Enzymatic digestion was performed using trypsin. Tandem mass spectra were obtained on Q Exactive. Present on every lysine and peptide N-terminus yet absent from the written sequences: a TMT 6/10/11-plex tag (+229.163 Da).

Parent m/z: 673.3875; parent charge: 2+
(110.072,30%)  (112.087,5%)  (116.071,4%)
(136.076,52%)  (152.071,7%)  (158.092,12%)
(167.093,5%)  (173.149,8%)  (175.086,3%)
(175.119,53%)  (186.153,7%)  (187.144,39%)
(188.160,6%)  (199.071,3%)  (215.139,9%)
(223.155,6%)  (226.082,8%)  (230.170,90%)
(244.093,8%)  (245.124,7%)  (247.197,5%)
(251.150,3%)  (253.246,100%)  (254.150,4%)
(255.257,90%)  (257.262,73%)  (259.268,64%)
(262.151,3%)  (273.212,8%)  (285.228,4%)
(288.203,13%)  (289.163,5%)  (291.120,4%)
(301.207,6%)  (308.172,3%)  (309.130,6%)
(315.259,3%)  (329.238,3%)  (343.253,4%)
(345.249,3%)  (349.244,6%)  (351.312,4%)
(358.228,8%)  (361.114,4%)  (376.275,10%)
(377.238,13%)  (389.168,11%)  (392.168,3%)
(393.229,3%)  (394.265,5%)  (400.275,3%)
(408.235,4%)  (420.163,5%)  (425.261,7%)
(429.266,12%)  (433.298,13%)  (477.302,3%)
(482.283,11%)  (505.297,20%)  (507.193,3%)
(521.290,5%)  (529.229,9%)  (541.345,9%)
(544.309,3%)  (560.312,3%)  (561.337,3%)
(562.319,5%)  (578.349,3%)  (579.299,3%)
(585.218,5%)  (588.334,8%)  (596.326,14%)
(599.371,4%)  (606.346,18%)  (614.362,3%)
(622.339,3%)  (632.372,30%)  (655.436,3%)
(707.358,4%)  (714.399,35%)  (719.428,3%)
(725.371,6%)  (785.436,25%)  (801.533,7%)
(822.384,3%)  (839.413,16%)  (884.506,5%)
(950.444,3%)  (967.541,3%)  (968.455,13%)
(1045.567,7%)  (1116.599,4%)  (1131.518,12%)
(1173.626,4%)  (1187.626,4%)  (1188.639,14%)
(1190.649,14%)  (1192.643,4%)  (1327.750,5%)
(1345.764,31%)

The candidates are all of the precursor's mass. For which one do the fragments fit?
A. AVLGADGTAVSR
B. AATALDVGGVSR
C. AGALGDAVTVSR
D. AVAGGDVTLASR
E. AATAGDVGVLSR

C, i.e. AGALGDAVTVSR. Matched b and y ions stand at 5 for A, 4 for B, 12 for C, 5 for D and 4 for E.

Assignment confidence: 99%
Annotated peaks:
175.119 → y_1
262.151 → y_2
561.337 → y_5
632.372 → y_6
1045.567 → y_11
301.207 → b_1
358.228 → b_2
429.266 → b_3
599.371 → b_5
714.399 → b_6
785.436 → b_7
884.506 → b_8
158.092 → y_1-NH3
245.124 → y_2-NH3
544.309 → y_5-NH3
614.362 → y_6-H2O
967.541 → b_9-H2O
273.212 → a_1
1345.764 → parent
112.087 → immonium R-NH3
230.170 → cleaved tag